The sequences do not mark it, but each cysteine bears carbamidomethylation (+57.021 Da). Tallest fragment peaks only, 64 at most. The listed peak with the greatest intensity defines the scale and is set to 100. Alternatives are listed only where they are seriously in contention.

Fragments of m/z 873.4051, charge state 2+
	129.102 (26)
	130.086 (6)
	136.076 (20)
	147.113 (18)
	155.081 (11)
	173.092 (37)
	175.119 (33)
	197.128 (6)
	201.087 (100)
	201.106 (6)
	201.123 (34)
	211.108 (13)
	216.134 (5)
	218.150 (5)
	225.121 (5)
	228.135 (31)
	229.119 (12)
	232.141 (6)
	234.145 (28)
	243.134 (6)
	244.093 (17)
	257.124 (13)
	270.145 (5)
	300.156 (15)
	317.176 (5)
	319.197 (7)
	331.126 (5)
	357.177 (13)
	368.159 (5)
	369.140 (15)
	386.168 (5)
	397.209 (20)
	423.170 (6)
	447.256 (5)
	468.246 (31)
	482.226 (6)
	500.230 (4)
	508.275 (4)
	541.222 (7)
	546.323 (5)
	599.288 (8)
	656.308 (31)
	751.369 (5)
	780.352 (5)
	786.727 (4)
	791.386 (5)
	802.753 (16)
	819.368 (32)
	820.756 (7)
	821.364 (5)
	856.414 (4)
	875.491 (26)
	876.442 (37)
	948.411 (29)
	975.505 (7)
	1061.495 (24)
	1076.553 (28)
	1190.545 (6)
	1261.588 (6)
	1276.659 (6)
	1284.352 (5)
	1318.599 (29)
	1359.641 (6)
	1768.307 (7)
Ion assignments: 147.113 (y_1) | 234.145 (y_2) | 397.209 (y_3) | 468.246 (y_4) | 599.288 (y_5) | 656.308 (y_6) | 819.368 (y_7) | 948.411 (y_8) | 1061.495 (y_9) | 1190.545 (y_10) | 1261.588 (y_11) | 1318.599 (y_12) | 201.087 (b_2) | 300.156 (b_3) | 129.102 (y_1-H2O) | 130.086 (y_1-NH3) | 216.134 (y_2-H2O) | 173.092 (a_2) | 201.123 (int. EV-CO) | 211.108 (int. EV-H2O) | 225.121 (int. EI-H2O) | 228.135 (int. VQ) | 229.119 (int. EV) | 243.134 (int. EI) | 257.124 (int. QGA) | 357.177 (int. EVQ) | 386.168 (int. QGAE) | 423.170 (int. YGMA) | 136.076 (imm(Y))
Top hit: AEVQGAEIEYGMAYSK (0.99)
PTMs: none
Monoisotopic mass: 1744.7978 Da
Bonds covered: 14 of 15
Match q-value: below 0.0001
Neutral mass: 1744.796 Da
Residues whose order the peaks leave open: A1-E2

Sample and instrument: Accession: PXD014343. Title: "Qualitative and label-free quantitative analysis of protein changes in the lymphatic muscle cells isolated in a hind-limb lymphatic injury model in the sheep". Sample origin: Ovis aries. Conditions of this sample: material: primary lymphatic muscle cells (cultured); medium: DMEM high glucose with 10% fetal bovine serum; pooling: cells pooled from three sheep by leg of origin. Enzymatic digestion was performed using trypsin. The spectra were recorded on Q Exactive.